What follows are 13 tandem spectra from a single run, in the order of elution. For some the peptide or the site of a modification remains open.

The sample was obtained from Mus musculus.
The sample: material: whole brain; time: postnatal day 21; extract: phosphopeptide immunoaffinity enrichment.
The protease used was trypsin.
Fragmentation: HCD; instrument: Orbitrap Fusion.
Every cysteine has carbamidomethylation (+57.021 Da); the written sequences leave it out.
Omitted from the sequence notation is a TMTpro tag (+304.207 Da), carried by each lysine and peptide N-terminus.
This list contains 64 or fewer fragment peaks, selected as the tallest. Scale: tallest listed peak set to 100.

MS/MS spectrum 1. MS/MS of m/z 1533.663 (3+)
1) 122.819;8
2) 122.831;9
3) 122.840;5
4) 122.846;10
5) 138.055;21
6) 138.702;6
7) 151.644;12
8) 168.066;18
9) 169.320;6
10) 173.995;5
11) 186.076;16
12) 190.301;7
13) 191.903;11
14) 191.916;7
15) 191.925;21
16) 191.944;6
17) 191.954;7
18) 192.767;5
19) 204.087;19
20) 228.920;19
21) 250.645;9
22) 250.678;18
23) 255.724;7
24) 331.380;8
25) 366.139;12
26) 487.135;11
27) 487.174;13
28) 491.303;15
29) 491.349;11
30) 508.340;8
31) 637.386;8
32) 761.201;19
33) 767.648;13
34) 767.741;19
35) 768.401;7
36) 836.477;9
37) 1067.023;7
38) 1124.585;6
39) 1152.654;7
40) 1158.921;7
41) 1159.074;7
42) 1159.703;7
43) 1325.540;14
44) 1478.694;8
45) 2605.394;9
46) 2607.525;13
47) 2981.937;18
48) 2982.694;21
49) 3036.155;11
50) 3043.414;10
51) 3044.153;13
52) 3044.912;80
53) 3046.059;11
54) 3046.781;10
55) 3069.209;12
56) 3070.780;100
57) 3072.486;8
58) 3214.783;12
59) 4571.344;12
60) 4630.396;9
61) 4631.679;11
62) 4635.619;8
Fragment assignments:
- y2, 508.340
- y3, 637.386
- y5, 836.477
- b6, 1152.654
Best candidate: KEGGGDSSASS[Phospho]PTEEEQEQGEM[Oxidation]SACSDEGTAQEGK isolated at M+1 (very low, 20%); else KEGGGDSSASSPTEEEQEQGEM[Oxidation]SACS[Phospho]DEGTAQEGK isolated at M+1 (very low, 5%); else KEGGGDSSASSPTEEEQEQGEM[Oxidation]S[Phospho]ACSDEGTAQEGK isolated at M+1 (very low, 5%); else KEGGGDSSAS[Phospho]SPTEEEQEQGEM[Oxidation]SACSDEGTAQEGK isolated at M+1 (very low, 5%)
These differ only in where the modification sits.
Measured neutral mass: 4597.967 Da (M+1 peak)

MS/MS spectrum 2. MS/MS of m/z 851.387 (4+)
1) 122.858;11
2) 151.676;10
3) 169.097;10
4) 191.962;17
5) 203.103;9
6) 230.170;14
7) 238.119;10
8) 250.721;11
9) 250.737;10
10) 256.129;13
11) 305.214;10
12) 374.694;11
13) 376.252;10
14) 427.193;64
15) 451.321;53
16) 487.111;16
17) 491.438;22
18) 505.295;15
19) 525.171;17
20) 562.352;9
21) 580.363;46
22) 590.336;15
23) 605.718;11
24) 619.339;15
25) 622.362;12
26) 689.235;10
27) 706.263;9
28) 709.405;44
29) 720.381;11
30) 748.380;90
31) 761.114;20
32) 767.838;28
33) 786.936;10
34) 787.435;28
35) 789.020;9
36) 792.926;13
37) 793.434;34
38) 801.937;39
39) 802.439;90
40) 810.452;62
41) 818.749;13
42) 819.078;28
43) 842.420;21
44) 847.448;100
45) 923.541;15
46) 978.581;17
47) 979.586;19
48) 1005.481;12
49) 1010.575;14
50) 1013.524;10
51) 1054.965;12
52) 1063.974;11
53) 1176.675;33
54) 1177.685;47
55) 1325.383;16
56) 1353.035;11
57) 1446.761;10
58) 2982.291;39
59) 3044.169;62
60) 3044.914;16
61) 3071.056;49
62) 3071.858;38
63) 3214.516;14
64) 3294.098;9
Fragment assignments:
- int. PAS-H2O, 238.119
- int. PAS, 256.129
- intact tag, 305.214
- b1, 376.252
- y1, 451.321
- b2, 505.295
- y2-H2O, 562.352
- y2, 580.363
- b3, 619.339
- y3, 709.405
- a4, 720.381
- b4, 748.380
- y4-NH3, 793.434
- y4, 810.452
- b5, 847.448
- y5, 923.541
- y6, 1010.575
- b7-H3PO4, 1013.524
Best candidate: AENEVPS[Phospho]PAS[Phospho]SHHSSN[Deamidated]QPASLTEEK (low, 40%); else AENEVPS[Phospho]PAS[Phospho]SHHSSNQ[Deamidated]PASLTEEK (very low, 10%); else AENEVPS[Phospho]PASS[Phospho]HHSSNQPASLTEEK isolated at M+1 (very low, 10%); else AENEVPS[Phospho]PAS[Phospho]SHHSSNQPASLTEEK isolated at M+1 (very low, 10%)
Measured neutral mass: 3401.519 Da

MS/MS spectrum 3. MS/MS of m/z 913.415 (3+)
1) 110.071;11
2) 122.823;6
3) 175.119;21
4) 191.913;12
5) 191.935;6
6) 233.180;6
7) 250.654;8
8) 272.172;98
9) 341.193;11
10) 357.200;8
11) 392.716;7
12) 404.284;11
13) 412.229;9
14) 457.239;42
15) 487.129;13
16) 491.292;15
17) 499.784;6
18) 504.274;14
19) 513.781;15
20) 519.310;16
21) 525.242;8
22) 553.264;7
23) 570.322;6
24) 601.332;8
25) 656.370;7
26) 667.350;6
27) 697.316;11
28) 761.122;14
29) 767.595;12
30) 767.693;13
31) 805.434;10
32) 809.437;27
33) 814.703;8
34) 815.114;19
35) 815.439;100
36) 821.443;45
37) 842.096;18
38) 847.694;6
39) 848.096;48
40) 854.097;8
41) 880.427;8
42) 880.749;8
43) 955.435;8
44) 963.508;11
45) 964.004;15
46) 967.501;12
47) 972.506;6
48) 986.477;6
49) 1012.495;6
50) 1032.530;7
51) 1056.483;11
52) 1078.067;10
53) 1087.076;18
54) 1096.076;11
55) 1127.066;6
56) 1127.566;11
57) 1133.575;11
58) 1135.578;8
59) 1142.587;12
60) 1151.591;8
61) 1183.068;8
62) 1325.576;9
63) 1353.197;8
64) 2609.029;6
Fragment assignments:
- H immonium, 110.071
- y1, 175.119
- y2, 272.172
- y3-H3PO4, 341.193
- b4^2, 357.200
- b5^2, 392.716
- b1, 404.284
- y4-H3PO4, 412.229
- b6^2, 457.239
- b7^2, 513.781
- b2, 519.310
- y10-H3PO4^2, 553.264
- b8^2, 570.322
- b3, 656.370
- precursor-H3PO4^3, 880.749
- b16-H2O^2, 1056.483
Best candidate: VDHGAEIITQS[Phospho]PS[Phospho]RSSVAS[Phospho]PR (very low, 35%); else VDHGAEIITQS[Phospho]PSRS[Phospho]SVAS[Phospho]PR (very low, 25%); else VDHGAEIITQS[Phospho]PSRSS[Phospho]VAS[Phospho]PR (very low, 20%)
These differ only in where the modification sits.
Measured neutral mass: 2737.223 Da

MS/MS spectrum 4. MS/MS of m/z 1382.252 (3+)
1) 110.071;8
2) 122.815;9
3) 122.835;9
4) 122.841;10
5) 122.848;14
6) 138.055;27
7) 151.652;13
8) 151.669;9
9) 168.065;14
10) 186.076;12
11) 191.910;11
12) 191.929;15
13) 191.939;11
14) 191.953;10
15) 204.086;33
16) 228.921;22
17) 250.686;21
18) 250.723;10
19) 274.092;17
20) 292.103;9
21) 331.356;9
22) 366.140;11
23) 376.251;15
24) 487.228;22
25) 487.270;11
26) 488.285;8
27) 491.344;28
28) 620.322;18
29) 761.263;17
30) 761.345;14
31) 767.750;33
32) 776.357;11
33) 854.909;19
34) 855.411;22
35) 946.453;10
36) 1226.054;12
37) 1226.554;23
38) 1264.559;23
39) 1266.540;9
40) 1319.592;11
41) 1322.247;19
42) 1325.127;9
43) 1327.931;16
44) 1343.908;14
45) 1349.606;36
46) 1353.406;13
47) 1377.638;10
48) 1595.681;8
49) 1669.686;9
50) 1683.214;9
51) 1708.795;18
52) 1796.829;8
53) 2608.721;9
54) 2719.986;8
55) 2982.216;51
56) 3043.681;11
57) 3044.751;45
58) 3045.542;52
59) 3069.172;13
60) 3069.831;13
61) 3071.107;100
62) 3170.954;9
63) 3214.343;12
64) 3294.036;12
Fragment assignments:
- H immonium, 110.071
- b1, 376.251
- b3, 620.322
- y7, 776.357
- y16^2, 854.909
- y16^2 iso1, 855.411
- y9, 946.453
- y24^2, 1226.054
- y24^2 iso1, 1226.554
- y12, 1264.559
- b22-H3PO4^2, 1266.540
- y13, 1377.638
- b12-H3PO4, 1595.681
- y16, 1708.795
Best candidate: AEDM[Oxidation]LS[Phospho]EDTDADHGSDTGTSPPHLGTCGLATGEENR isolated at M+1 (medium, 75%); else AEDM[Oxidation]LSEDT[Phospho]DADHGSDTGTSPPHLGTCGLATGEENR isolated at M+1 (very low, 15%)
These differ only in where the modification sits.
Measured neutral mass: 4143.734 Da (M+1 peak)

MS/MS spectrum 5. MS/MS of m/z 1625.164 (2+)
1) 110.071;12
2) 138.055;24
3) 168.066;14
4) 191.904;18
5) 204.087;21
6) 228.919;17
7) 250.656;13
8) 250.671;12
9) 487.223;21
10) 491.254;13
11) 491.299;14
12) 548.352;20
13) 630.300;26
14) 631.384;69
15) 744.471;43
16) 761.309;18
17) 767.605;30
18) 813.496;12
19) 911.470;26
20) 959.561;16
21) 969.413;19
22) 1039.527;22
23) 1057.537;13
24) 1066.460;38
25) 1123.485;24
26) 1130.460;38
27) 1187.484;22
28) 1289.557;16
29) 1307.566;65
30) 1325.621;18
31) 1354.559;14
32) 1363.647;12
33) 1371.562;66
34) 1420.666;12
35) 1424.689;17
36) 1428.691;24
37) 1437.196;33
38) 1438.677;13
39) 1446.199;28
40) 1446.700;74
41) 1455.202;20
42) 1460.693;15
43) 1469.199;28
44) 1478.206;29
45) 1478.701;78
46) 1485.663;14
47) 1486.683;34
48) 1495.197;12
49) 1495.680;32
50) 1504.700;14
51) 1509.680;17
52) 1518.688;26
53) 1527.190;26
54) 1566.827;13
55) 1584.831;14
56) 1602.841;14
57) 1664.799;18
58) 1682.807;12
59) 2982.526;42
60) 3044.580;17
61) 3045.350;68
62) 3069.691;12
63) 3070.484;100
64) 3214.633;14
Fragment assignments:
- H immonium, 110.071
- b2, 548.352
- b3-H3PO4, 631.384
- b4-H3PO4, 744.471
- b5-H2O, 911.470
- b6-H3PO4, 959.561
- y9-CH4SO, 969.413
- b6-H2O, 1039.527
- b6, 1057.537
- y10-CH4SO, 1066.460
- y11-CH4SO, 1123.485
- y10, 1130.460
- y11, 1187.484
- y13-CH4SO, 1307.566
- y13, 1371.562
- b11-H3PO4, 1486.683
Best candidate: SRT[Phospho]LSQSSES[Phospho]GT[Phospho]LPSGPPGHTM[Oxidation]EVSC (very low, 20%); else SRT[Phospho]LSQSS[Phospho]ESGT[Phospho]LPSGPPGHTM[Oxidation]EVSC (very low, 20%); else SRT[Phospho]LSQS[Phospho]SESGT[Phospho]LPSGPPGHTM[Oxidation]EVSC (very low, 15%); else S[Phospho]RTLSQSS[Phospho]ESGT[Phospho]LPSGPPGHTM[Oxidation]EVSC (very low, 10%)
These differ only in where the modification sits.
Measured neutral mass: 3248.313 Da

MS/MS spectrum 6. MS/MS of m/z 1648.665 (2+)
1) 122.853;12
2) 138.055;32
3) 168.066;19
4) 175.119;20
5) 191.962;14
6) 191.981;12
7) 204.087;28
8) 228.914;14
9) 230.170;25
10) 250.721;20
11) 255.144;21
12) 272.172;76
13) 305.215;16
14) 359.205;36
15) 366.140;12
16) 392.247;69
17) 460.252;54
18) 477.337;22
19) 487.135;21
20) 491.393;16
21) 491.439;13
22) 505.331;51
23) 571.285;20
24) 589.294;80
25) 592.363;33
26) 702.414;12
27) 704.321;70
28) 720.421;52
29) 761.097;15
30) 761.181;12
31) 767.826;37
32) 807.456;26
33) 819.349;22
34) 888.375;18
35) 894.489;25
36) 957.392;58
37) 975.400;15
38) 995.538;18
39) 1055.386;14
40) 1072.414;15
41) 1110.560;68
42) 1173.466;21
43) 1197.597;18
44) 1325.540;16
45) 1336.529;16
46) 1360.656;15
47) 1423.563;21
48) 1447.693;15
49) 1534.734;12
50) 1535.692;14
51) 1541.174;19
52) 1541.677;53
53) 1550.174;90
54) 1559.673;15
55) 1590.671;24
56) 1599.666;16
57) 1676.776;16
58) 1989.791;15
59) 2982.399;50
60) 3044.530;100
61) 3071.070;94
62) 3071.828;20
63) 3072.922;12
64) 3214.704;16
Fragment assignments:
- y1, 175.119
- y2-NH3, 255.144
- y2, 272.172
- intact tag, 305.215
- y3, 359.205
- b1, 392.247
- y4, 460.252
- a2, 477.337
- b2, 505.331
- y5-H2O, 571.285
- y5, 589.294
- b3, 592.363
- b4-H2O, 702.414
- y6, 704.321
- b4, 720.421
- b5, 807.456
- y7, 819.349
- y8-H3PO4, 888.375
- b6, 894.489
- y9-H3PO4, 975.400
- b7, 995.538
- b8, 1110.560
- b9, 1197.597
- b10, 1360.656
- b11, 1447.693
- b12, 1534.734
Best candidate: SISQSSTDSYSSAASYT[Phospho]DSS[Phospho]DDETSPR isolated at M+1 (very low, 25%); else SISQSSTDSYSSAASY[Phospho]TDSS[Phospho]DDETSPR isolated at M+1 (very low, 20%); else SISQSSTDSYSSAAS[Phospho]YTDSS[Phospho]DDETSPR isolated at M+1 (very low, 20%); else SISQSSTDSYSSAASYTDS[Phospho]S[Phospho]DDETSPR isolated at M+1 (very low, 20%)
These differ only in where the modification sits.
Measured neutral mass: 3295.315 Da (M+1 peak)

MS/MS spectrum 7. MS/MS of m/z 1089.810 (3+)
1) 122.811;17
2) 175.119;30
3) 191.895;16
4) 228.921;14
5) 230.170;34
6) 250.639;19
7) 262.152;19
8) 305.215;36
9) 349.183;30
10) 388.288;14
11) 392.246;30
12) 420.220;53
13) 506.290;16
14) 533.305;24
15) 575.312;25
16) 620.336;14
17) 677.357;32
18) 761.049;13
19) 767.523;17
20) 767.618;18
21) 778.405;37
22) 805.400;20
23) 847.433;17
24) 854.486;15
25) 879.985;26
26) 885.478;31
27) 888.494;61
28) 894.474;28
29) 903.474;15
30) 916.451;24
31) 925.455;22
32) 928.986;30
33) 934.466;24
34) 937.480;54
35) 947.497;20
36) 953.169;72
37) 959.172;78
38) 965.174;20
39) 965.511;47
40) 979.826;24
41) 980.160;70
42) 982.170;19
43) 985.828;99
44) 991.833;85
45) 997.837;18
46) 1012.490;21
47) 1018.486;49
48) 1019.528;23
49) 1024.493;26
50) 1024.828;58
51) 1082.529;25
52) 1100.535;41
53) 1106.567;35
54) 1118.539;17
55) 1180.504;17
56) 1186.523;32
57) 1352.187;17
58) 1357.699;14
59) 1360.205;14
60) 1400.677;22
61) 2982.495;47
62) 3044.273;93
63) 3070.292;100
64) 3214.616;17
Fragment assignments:
- y1, 175.119
- y2, 262.152
- intact tag, 305.215
- y3, 349.183
- b1, 392.246
- y4, 420.220
- b2, 506.290
- y5, 533.305
- b3-H3PO4, 575.312
- y6, 620.336
- y7, 677.357
- y8, 778.405
- b5-H3PO4, 805.400
- y9-H3PO4, 847.433
- y10-H3PO4, 934.466
- b12-H3PO4^2, 937.480
- b7-H3PO4, 1019.528
- b8-H3PO4, 1106.567
- b8-H2O, 1186.523
Best candidate: SNS[Phospho]TETLSPAKS[Phospho]PS[Phospho]SS[Phospho]TGSIASSR (medium, 70%); else SNS[Phospho]TETLSPAKS[Phospho]PSS[Phospho]S[Phospho]TGSIASSR (very low, 10%); else SNS[Phospho]TETLSPAKS[Phospho]PS[Phospho]S[Phospho]STGSIASSR (very low, 10%)
These differ only in where the modification sits.
Measured neutral mass: 3266.408 Da

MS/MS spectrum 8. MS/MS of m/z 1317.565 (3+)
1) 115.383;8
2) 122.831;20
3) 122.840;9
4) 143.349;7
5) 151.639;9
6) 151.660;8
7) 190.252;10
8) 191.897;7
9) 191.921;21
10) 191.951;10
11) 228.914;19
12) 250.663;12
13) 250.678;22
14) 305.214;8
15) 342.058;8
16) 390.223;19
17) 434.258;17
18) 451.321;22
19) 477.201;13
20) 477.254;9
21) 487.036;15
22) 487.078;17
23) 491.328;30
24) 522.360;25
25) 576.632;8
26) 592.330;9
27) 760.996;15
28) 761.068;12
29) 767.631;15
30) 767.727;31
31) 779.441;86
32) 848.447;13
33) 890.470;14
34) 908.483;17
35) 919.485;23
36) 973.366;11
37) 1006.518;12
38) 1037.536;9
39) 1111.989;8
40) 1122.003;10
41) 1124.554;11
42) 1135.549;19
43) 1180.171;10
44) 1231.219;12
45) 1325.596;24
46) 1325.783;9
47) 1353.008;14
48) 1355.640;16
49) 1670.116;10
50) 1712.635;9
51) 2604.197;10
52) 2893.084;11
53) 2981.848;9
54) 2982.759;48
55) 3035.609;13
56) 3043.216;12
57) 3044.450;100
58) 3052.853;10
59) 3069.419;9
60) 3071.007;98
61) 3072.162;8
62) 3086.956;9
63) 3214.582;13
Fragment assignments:
- intact tag, 305.214
- y4^2, 390.223
- b1, 434.258
- y1, 451.321
- int. EEFA, 477.201
- y2, 522.360
- b3, 592.330
- y4, 779.441
- b5, 848.447
- y5-H2O, 890.470
- y5, 908.483
- b6, 919.485
- b7, 1006.518
- y6, 1037.536
- y7, 1124.554
- b8, 1135.549
- b10, 1355.640
Best candidate: EGTQQASEGYFS[Phospho]QS[Phospho]QEEEFAQSEEPCAK isolated at M+1 (medium, 75%)
Measured neutral mass: 3949.673 Da (M+1 peak)

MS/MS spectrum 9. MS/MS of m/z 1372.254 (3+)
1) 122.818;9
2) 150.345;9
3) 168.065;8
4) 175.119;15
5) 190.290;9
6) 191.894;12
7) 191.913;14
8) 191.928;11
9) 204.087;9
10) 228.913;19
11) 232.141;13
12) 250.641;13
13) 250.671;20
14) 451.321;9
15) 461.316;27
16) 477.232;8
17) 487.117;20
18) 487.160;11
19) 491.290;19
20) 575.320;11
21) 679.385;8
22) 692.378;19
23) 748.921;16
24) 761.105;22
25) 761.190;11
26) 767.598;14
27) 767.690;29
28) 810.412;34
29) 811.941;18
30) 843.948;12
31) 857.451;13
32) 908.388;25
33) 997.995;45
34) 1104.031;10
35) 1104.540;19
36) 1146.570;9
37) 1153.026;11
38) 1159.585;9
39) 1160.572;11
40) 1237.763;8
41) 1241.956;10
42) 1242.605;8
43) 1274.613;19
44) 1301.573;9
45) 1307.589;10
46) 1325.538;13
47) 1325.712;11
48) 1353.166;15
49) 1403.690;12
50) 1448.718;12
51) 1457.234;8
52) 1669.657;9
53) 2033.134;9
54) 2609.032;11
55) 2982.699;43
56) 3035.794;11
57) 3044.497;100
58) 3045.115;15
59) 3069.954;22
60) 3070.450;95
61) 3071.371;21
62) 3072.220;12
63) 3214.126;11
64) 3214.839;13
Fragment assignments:
- y1, 175.119
- y2, 232.141
- b1, 461.316
- y5, 575.320
- b10^2, 692.378
- b11^2, 748.921
- b13^2, 857.451
- y8-H3PO4, 908.388
- b16-H3PO4^2, 997.995
- b18-H3PO4^2, 1104.031
- b18-H3PO4^2 iso1, 1104.540
- b18^2, 1153.026
- b19-H3PO4^2, 1160.572
Best candidate: RPPGVHNSAYIGCPS[Phospho]DPDLPADVQT[Phospho]PS[Phospho]S[Phospho]TELGR (low, 55%); else RPPGVHNSAYIGCPS[Phospho]DPDLPADVQT[Phospho]PS[Phospho]ST[Phospho]ELGR (very low, 15%); else RPPGVHNSAYIGCPS[Phospho]DPDLPADVQT[Phospho]PSS[Phospho]T[Phospho]ELGR (very low, 15%)
These differ only in where the modification sits.
Measured neutral mass: 4113.740 Da

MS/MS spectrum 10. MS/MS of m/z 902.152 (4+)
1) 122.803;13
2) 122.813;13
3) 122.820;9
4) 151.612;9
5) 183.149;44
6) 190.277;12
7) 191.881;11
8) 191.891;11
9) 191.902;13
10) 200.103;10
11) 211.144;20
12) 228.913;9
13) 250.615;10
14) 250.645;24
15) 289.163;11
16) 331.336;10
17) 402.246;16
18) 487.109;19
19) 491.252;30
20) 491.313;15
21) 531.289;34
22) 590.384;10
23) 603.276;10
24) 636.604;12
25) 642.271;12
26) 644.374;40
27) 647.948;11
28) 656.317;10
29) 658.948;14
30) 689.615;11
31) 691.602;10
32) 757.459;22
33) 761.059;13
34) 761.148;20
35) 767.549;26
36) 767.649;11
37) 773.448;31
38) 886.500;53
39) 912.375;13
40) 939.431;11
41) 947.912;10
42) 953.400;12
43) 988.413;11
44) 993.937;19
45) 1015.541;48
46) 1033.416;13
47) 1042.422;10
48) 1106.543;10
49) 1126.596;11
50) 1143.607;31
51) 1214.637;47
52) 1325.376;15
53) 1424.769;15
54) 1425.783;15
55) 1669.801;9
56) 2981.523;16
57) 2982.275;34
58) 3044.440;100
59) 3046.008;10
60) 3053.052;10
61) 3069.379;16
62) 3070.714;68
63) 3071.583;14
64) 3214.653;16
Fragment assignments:
- y2, 289.163
- y3, 402.246
- b2, 491.313
- y4, 531.289
- b3, 590.384
- y5, 644.374
- b9-H3PO4^2, 656.317
- y6, 757.459
- b5-H3PO4, 773.448
- y7, 886.500
- y8, 1015.541
- b15-H3PO4^2, 1042.422
- y9, 1143.607
- y10, 1214.637
- y12, 1424.769
- y12 iso1, 1425.783
Best candidate: SVVNS[Phospho]PHHS[Phospho]TQS[Phospho]DTCPLAQEEILEINR (low, 50%); else SVVNS[Phospho]PHHS[Phospho]T[Phospho]QSDTCPLAQEEILEINR (very low, 25%); else SVVNS[Phospho]PHHS[Phospho]TQSDT[Phospho]CPLAQEEILEINR (very low, 15%)
These differ only in where the modification sits.
Measured neutral mass: 3604.579 Da

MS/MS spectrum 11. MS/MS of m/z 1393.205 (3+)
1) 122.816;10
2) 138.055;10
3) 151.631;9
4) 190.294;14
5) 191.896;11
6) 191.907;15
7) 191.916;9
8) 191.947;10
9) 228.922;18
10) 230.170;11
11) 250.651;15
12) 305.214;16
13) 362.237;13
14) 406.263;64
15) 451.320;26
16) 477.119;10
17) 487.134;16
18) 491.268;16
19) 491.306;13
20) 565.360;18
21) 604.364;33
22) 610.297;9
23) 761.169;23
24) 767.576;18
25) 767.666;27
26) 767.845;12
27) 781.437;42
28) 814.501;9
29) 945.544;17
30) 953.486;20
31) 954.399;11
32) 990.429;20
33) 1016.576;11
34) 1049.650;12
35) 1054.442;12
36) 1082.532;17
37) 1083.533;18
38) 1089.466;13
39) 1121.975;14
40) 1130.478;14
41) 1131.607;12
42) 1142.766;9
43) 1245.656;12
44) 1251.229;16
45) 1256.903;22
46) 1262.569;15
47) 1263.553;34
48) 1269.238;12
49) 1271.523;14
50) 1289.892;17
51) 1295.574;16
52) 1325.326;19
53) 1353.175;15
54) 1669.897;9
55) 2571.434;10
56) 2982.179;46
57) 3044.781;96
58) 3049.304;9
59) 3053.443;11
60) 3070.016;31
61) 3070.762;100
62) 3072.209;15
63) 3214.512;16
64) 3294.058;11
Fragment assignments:
- intact tag, 305.214
- b1, 406.263
- y1, 451.320
- y2, 565.360
- b3, 604.364
- y8^2, 610.297
- y4, 781.437
- b5, 814.501
- b6, 945.544
- y6, 953.486
- y14^2, 954.399
- b7, 1016.576
- y16^2, 1054.442
- y7, 1082.532
- y7 iso1, 1083.533
- b9, 1245.656
Best candidate: TPTPLMANDS[Phospho]T[Phospho]ET[Phospho]S[Phospho]EAGEEEEDHEGDSENK (fairly high, 85%)
Formula: C144[13C]14H251N37[15N]4O80P4S
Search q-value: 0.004
Measured neutral mass: 4176.593 Da
Stretches of unproven order: P2-T3, P4-L5, N8-D9, S10-S14, E15-A16, G17-D22, G25-D26, S27-E28

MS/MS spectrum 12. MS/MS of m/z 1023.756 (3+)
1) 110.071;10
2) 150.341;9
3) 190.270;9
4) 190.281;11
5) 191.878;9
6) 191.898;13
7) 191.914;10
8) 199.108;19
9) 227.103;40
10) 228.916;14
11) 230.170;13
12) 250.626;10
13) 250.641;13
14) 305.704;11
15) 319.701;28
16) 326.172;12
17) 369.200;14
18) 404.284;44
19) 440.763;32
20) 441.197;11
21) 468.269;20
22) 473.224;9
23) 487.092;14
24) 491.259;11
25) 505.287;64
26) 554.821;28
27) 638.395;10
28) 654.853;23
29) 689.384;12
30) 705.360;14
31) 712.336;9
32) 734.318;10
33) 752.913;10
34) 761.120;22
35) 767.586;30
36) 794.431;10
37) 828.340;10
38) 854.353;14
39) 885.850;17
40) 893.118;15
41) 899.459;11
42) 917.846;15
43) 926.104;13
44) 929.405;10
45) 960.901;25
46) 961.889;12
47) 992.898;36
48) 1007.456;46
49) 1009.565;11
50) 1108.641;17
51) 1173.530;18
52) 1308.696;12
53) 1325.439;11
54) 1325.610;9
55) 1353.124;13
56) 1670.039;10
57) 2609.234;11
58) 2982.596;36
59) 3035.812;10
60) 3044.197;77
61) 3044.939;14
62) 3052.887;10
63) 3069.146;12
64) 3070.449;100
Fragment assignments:
- H immonium, 110.071
- b3^2, 319.701
- y3, 369.200
- b1, 404.284
- b5^2, 440.763
- y4, 468.269
- b6^2, 505.287
- b7^2, 554.821
- b3, 638.395
- b9-H3PO4^2, 654.853
- int. PHLEEV, 705.360
- y6, 712.336
- b11-H3PO4^2, 752.913
- y9-H3PO4, 1007.456
- b6, 1009.565
- b7, 1108.641
- b9-H3PO4, 1308.696
Best candidate: VPHLEEVMS[Phospho]PVT[Phospho]T[Phospho]PT[Phospho]DEDVGHR (high, 98%)
Formula: C112[13C]7H194N30[15N]2O52P4S
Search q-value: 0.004
Measured neutral mass: 3068.246 Da
Stretches of unproven order: P2-H3, L4-E5, M8-D16, E17-D18, G20-R22

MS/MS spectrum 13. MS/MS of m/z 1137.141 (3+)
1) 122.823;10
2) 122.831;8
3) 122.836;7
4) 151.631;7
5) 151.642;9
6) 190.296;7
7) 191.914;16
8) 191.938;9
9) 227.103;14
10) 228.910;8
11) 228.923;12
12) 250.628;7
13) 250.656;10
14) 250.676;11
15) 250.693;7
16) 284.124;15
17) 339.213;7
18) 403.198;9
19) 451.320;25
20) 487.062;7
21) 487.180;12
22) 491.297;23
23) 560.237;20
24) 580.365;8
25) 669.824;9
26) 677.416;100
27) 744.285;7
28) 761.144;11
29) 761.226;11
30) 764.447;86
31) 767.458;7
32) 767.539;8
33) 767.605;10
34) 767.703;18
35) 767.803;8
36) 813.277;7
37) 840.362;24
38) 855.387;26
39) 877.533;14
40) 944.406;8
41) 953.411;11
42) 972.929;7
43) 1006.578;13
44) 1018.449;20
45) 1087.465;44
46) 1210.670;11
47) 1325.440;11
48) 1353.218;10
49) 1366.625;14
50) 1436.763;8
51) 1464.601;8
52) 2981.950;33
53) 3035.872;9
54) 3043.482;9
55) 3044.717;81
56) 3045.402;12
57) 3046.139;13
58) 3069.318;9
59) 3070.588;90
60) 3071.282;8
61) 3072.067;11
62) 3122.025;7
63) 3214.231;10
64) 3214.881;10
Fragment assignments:
- int. PEG, 284.124
- y3^2, 339.213
- y1, 451.320
- int. PEGFE, 560.237
- y2, 580.365
- y3, 677.416
- y4, 764.447
- b5, 855.387
- y5, 877.533
- y6, 1006.578
- b6, 1018.449
- b7-H3PO4, 1087.465
- y8, 1210.670
- y10, 1436.763
- b10-H3PO4, 1464.601
Best candidate: SSCSEYS[Phospho]PS[Phospho]IES[Phospho]DPEGFEISPEK (high, 98%)
Formula: C124[13C]14H214N27[15N]4O60P3S
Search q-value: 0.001
Measured neutral mass: 3408.401 Da
Stretches of unproven order: S1-E5, S7-D13, P14-E15, G16-F17